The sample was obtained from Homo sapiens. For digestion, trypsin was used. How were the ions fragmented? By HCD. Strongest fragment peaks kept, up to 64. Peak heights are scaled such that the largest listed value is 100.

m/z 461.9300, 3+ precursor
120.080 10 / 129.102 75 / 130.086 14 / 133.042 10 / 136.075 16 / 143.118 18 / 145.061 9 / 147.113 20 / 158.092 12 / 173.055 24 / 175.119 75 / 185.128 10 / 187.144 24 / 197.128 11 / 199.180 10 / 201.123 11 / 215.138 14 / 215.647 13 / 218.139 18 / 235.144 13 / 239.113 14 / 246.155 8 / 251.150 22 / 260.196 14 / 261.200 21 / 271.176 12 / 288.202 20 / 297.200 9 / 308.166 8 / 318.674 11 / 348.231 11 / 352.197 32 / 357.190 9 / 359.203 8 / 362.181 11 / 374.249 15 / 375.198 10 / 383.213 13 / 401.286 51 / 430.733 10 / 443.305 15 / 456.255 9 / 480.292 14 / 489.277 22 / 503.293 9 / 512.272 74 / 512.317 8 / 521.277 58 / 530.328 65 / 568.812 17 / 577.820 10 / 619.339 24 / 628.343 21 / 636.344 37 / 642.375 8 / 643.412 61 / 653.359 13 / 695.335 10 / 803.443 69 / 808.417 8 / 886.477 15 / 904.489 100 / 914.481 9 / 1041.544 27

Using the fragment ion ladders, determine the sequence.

The precursor at m/z 461.9300, charge 3+, has a neutral mass of 1382.768 Da.

y series from the C-terminal end, starting value H2O + H+ (19.018):
y1 175.119: +156.101 = R
y2 288.202: +113.083 = L/I
y3 401.286: +113.084 = L/I
y4 530.328: +129.042 = E
y5 643.412: +113.084 = L/I
y6 803.443: +160.031 = C(+57.02)
y7 904.489: +101.046 = T
y8 1041.544: +137.055 = H
Intact peptide (MH+) less the final y ion: 342.23 = a gap, not read here

The steps fix {342.23}HTC(cam)LELLR, where a mass stands for residues that they leave open. Leu and Ile weigh the same, so both are written L.

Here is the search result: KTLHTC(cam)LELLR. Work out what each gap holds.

- KTL: calculated 342.227, observed 342.23
Whole peptide: calculated 1382.770 Da, measured 1382.768.

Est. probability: 99%
What each peak is: y1 175.119; y2 288.202; y3 401.286; y4 530.328; y5 643.412; y6 803.443; y7 904.489; y8 1041.544; y8++ 521.277; y9++ 577.820; y10++ 628.343; b4 480.292; y1-NH3 158.092; y2-NH3 271.176; y4-H2O 512.317; y7-H2O 886.477; y8-H2O++ 512.272; y9-H2O++ 568.812; y10-H2O++ 619.339; b6-H2O++ 362.181; precursor-NH3+++ 456.255; int. TL-CO 187.144; int. TL-H2O 197.128; int. TL 215.138; int. HT 239.113; int. LH 251.150; int. TLH 352.197; imm(C(cam)) 133.042